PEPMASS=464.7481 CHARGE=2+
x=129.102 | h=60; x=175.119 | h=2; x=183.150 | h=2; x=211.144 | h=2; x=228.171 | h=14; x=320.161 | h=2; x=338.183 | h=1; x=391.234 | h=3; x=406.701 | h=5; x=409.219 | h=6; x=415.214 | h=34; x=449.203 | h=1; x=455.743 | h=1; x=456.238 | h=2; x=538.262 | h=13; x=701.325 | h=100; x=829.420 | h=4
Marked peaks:
175.119 y1 +R
338.183 y2 +Y
409.219 y3 +A
538.262 y4 +E
701.325 y5 +Y
829.420 y6 +K
415.214 y6^2
228.171 b2 +VK
391.234 b3 +Y
406.701 y6-NH3^2
211.144 b2-NH3
455.743 prec-H2O^2
456.238 prec-NH3^2
Potential peptides: {"VKYEAYR": "near certain, 99%"}
Formula: C43H65N11O12 | Theoretical neutral mass: 927.4814 Da | Error: +0.2 ppm | Explained intensity: 74% | Bond coverage: 6 of 6 | Observed mass: 927.482 Da

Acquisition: Experimental condition: run type: standard. Acquired with HCD fragmentation. The sample consists of synthetic peptides.